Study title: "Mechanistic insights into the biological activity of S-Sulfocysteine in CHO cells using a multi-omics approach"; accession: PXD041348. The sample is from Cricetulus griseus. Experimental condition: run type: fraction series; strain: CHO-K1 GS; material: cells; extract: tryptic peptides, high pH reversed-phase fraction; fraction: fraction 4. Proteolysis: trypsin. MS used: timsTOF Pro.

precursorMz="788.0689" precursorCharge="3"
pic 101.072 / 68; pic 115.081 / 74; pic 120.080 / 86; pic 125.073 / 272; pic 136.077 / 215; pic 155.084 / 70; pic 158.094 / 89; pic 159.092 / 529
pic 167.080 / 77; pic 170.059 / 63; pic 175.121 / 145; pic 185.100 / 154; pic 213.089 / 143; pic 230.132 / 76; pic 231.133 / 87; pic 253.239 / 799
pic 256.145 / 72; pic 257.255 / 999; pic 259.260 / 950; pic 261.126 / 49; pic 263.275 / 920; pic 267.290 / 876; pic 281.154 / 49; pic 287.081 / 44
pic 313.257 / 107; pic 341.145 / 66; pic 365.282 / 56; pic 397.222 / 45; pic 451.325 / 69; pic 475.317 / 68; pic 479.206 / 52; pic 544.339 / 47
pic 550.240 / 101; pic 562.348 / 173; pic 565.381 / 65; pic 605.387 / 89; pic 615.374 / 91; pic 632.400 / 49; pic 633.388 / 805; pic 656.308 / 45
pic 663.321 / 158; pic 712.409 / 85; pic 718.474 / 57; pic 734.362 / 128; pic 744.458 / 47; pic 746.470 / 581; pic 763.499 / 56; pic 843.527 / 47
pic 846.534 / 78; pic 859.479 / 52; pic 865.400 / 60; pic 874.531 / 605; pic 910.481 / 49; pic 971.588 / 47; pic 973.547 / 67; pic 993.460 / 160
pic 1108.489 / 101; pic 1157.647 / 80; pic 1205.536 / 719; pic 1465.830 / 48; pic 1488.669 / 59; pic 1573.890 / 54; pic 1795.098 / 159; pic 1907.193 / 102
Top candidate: [+304.2071]-GLSALQPWPDQMAIAC[+57.0215]GSR
Confidence: 0.99
PTMs: a TMTpro tag on the N-terminus and carbamidomethylation on C16; Share of listed intensity explained: 41%; Cleavages seen: 15 of 18
Fragment ions: 101.07 (immonium Q) | 158.09 (y1-NH3) | 159.09 (immonium W) | 175.12 (y1) | 341.15 (int. PDQ) | 475.32 (b2) | 479.21 (y4) | 544.34 (b3-H2O) | 550.24 (y5) | 562.35 (b3) | 615.37 (b4-H2O) | 633.39 (b4) | 656.31 (int. PDQMAI) | 663.32 (y6) | 718.47 (a5) | 734.36 (y7) | 746.47 (b5) | 846.53 (a6) | 865.40 (y8) | 874.53 (b6) | 971.59 (b7) | 993.46 (y9) | 1108.49 (y10) | 1157.65 (b8) | 1205.54 (y11) | 1488.67 (y13)